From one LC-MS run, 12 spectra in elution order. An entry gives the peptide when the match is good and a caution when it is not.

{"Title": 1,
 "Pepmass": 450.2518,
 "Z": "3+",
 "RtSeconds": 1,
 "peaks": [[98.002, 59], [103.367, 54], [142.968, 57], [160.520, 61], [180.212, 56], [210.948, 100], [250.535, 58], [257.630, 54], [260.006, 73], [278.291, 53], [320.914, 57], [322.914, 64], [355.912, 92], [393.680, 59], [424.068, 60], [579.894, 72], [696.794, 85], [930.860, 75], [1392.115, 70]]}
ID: no reliable match

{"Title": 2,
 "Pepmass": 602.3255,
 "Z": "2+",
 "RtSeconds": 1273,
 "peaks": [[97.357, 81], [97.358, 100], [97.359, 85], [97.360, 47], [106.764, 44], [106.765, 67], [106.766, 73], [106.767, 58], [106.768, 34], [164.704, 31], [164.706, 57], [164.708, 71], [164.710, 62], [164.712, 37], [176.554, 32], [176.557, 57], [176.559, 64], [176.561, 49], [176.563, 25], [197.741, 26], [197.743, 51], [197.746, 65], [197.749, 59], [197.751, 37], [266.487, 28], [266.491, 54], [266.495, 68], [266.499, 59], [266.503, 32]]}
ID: no peptide assigned

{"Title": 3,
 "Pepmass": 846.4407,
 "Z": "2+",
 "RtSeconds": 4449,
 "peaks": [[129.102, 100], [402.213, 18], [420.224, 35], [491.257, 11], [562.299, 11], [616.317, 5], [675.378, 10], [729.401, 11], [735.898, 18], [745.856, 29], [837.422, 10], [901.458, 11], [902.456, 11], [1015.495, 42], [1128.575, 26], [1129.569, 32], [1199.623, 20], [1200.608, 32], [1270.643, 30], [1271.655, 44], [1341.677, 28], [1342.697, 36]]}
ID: not identified
Seems to contain ions of: GYKAAALNGDIAQNQR (2+, m/z 845.44): b4 420.22, b6 562.30, y5 616.32, b7 675.38, y6 729.40, y9 1015.50, y10 1128.58, y12 1270.64

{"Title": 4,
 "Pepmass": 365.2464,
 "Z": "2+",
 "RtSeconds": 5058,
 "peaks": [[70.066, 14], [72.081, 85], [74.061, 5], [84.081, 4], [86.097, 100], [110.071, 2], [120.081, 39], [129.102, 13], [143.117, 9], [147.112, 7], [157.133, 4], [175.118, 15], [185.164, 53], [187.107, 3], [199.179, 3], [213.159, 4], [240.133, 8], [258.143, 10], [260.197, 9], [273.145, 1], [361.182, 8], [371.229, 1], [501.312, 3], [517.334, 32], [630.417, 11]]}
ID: VIGSIIK
Confidence in the match: moderate, 65%
Marked peaks: {"147.11": "y1 +K", "260.20": "y2 +I", "517.33": "y5 +GSI", "630.42": "y6 +I", "213.16": "b2 +VI", "129.10": "y1-H2O", "185.16": "a2", "240.13": "internal IGS-H2O", "258.14": "internal IGS", "371.23": "internal IGSI", "72.08": "imm. V", "84.08": "imm. K-NH3", "86.10": "imm. L/I"}

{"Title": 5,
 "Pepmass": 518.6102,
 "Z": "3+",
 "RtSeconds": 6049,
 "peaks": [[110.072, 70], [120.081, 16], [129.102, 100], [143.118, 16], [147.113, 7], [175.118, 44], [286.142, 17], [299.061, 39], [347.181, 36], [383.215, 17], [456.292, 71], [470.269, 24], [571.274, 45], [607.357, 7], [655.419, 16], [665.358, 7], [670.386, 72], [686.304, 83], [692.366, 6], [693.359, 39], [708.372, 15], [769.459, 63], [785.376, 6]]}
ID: GLTRLEVVDGMHAR
Confidence in the match: high, 90%
Not ruled out: ALSRLEVVDGMHAR - very low, 5%
Theoretical neutral mass: 1552.8144 Da | Mass error: -3.6 ppm | Intensity explained: 54% | Bonds covered: 7 of 13
Marked peaks, assuming the first: {"175.12": "y1 +R", "383.22": "y3 +HA", "571.27": "y5 +GM", "286.14": "y5++", "686.30": "y6 +D", "785.38": "y7 +V", "692.37": "y12++", "670.39": "b6", "769.46": "b7 +V", "143.12": "a2", "110.07": "imm. H"}

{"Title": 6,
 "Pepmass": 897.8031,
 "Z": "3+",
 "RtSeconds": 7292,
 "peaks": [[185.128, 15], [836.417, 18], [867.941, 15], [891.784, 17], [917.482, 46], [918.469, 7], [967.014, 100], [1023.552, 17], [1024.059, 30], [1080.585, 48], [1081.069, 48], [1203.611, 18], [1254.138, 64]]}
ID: ALTDMNIVVAERVPLHTGHNPHNR
Confidence in the match: high, 90%
Theoretical neutral mass: 2690.3823 Da | Mass error: +1.9 ppm | Intensity explained: 83% | Bonds covered: 7 of 23
Marked peaks: {"867.94": "y15++", "917.48": "y16++ +V", "967.01": "y17++ +V", "1023.55": "y18++ +I", "1080.59": "y19++ +N", "1203.61": "y21++ +DM", "1254.14": "y22++ +T", "185.13": "b2 +AL", "891.78": "precursor-H2O+++", "1024.06": "y18++ iso1"}

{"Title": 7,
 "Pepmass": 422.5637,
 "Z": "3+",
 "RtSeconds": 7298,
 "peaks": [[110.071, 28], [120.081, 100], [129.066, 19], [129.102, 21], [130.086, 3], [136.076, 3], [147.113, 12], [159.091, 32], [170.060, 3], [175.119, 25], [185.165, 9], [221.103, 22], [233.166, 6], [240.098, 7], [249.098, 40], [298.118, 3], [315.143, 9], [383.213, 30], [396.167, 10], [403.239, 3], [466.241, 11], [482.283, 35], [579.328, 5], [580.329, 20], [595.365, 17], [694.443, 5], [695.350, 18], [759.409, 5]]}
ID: EQWQVLVAHR
Confidence in the match: high, 90%
Theoretical neutral mass: 1264.6677 Da | Mass error: +1.3 ppm | Intensity explained: 36% | Bonds covered: 5 of 9
Marked peaks: {"175.12": "y1 +R", "383.21": "y3 +AH", "482.28": "y4 +V", "595.37": "y5 +L", "694.44": "y6 +V", "403.24": "y7-NH3++", "240.10": "b2-H2O", "110.07": "imm. H", "159.09": "imm. W"}

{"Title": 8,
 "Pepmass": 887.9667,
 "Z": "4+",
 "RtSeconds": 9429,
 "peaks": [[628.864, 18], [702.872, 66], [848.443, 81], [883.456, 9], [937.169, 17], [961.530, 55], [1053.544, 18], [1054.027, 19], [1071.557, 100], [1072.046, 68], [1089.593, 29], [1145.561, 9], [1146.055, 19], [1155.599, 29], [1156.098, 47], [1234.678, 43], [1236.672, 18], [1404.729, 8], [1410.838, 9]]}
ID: no peptide assigned

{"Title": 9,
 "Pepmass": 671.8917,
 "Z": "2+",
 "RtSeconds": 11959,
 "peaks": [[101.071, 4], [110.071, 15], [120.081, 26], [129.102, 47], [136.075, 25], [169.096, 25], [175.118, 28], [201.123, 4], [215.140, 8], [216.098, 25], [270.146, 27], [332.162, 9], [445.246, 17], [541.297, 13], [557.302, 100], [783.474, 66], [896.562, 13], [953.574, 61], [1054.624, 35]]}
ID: no peptide assigned

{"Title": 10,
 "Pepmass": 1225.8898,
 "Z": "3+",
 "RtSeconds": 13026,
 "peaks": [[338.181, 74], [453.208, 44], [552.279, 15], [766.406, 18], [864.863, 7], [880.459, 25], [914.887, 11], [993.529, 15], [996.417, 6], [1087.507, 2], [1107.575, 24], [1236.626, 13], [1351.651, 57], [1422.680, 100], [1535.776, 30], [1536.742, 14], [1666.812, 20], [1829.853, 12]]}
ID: EKFIENGGPNGGDGGDGGSVYM(ox)VADENLNTLVDYR
Confidence in the match: high, 90%
Theoretical neutral mass: 3674.6431 Da | Mass error: +1.2 ppm | Intensity explained: 80% | Bonds covered: 10 of 34
Marked peaks: {"338.18": "y2 +YR", "453.21": "y3 +D", "552.28": "y4 +V", "766.41": "y6 +TL", "880.46": "y7 +N", "993.53": "y8 +L", "1107.58": "y9 +N", "1236.63": "y10 +E", "1351.65": "y11 +D", "1422.68": "y12 +A", "864.86": "b19-NH3++"}

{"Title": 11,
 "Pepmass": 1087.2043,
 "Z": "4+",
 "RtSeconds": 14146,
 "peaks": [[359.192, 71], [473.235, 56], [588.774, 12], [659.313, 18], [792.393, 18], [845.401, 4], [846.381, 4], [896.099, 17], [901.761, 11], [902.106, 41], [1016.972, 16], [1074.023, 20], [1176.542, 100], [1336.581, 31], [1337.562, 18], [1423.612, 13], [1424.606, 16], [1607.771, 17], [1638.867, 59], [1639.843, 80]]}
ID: unassigned

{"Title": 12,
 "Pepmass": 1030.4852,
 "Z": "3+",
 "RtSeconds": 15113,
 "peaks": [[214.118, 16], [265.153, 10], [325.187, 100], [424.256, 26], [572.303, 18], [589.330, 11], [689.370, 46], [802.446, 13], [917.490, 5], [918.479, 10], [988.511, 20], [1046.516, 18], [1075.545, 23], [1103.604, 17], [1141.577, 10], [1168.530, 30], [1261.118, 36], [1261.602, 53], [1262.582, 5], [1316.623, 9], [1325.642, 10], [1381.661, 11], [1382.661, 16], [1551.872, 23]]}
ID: no peptide assigned

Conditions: Species: Pseudomonas putida KT2440. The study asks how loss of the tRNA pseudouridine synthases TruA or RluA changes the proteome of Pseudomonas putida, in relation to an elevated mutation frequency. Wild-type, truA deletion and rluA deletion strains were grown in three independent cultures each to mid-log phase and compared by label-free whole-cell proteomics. Sample conditions: strain: PaW85 (KT2440 isogenic); material: whole cells; genotype: truA deletion; medium: M9 glucose + casamino acids; time: mid-log phase. The proteins were cleaved with trypsin. Acquired on LTQ Orbitrap XL.